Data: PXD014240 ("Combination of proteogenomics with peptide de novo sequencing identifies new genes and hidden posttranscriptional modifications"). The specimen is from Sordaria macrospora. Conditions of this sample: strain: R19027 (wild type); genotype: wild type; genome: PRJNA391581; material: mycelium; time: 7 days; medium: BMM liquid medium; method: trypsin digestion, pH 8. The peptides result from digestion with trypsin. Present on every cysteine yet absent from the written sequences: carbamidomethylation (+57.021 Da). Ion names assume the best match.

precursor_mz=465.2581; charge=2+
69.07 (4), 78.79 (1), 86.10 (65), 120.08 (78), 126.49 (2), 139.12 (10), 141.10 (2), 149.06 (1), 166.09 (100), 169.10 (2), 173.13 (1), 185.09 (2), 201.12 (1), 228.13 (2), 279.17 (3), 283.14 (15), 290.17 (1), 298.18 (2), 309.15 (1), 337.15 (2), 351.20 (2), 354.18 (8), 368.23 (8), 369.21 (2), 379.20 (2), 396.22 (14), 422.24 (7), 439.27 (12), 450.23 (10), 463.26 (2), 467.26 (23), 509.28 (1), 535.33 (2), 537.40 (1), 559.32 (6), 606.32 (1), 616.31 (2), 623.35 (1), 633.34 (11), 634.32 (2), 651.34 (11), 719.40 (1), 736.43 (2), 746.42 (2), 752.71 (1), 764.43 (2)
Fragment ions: 86.10 L/I immonium | 120.08 F immonium | 141.10 a2 | 166.09 y1 | 169.10 b2 | 173.13 int(SI-CO) | 185.09 int(PS) | 201.12 int(SI) | 228.13 int(NL) | 279.17 y2 | 283.14 int(PAN) | 298.18 int(LPS) | 337.15 b4-NH3 | 354.18 b4 | 396.22 int(PANL) | 439.27 a5 | 450.23 b5-NH3 | 463.26 y4 | 467.26 b5 | 623.35 a7 | 633.34 b7-H2O | 634.32 b7-NH3 | 651.34 b7 | 746.42 b8-H2O | 764.43 b8
Best candidate: APANLPSIF, probability 0.98
Modified residues: none
Chemical formula: C44H68N10O12
Monoisotopic mass: 928.5018 Da
Precursor error: -0.2 ppm
Intensity explained: 86%
Cleavages seen: 5 of 8
From protein: Small ribosomal subunit protein uS2 (RPS0, A0A8S8ZKC6)
Location: 2-10
Specificity: one end was not made by the enzyme
Order taken from the database: A1-P2, A3-N4, P6-S7